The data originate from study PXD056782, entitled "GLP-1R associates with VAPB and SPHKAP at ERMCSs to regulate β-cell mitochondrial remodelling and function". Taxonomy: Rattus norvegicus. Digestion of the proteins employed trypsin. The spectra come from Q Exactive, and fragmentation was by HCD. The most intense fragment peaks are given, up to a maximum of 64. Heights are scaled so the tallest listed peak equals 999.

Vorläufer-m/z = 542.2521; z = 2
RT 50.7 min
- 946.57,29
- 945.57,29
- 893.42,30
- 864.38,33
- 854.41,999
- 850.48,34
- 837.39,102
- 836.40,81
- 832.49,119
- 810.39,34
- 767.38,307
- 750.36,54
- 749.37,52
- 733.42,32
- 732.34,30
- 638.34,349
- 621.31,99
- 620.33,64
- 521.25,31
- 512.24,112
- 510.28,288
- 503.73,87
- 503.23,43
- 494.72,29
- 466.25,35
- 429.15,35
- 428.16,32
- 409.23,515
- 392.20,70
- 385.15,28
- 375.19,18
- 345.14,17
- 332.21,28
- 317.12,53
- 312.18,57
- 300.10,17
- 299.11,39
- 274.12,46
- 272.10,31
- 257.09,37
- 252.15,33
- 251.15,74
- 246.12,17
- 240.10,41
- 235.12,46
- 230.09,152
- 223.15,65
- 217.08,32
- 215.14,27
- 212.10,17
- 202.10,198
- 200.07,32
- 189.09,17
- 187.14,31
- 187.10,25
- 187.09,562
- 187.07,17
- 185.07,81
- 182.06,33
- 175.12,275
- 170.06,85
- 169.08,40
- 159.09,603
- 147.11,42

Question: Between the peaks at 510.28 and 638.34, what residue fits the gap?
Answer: The two peaks differ by 128.06; this matches glutamine (Q), residue mass 128.06.

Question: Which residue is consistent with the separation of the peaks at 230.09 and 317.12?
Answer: Gap 87.03: serine (S), residue mass 87.03.

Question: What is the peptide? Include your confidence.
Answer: [+43.0058]-WSEQTPHR
ID confidence: probable, 85%
Competing matches: something unlisted - unlikely, 15%

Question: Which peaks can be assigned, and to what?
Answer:
| m/z | ion |
|---|---|
| 854.41 | y7 |
| 159.09 | Imm-W |
| 409.23 | y3 |
| 638.34 | y5 |
| 767.38 | y6 |
| 510.28 | y4 |
| 175.12 | y1 |
| 202.10 | a1 |
| 230.09 | b1 |
| 621.31 | y5-NH3 |
| 836.40 | y7-H2O |
| 392.20 | y3-NH3 |
| 620.33 | y5-H2O |
| 312.18 | y2 |
| 750.36 | y6-NH3 |
| 317.12 | b2 |
| 749.37 | y6-H2O |
| 235.12 | internal PH |
| 299.11 | b2-H2O |
| 217.08 | internal SE |
| 428.16 | b3-H2O |
| 375.19 | y6-H2O++ |
| 189.09 | internal SE-CO |
| 345.14 | internal SEQ |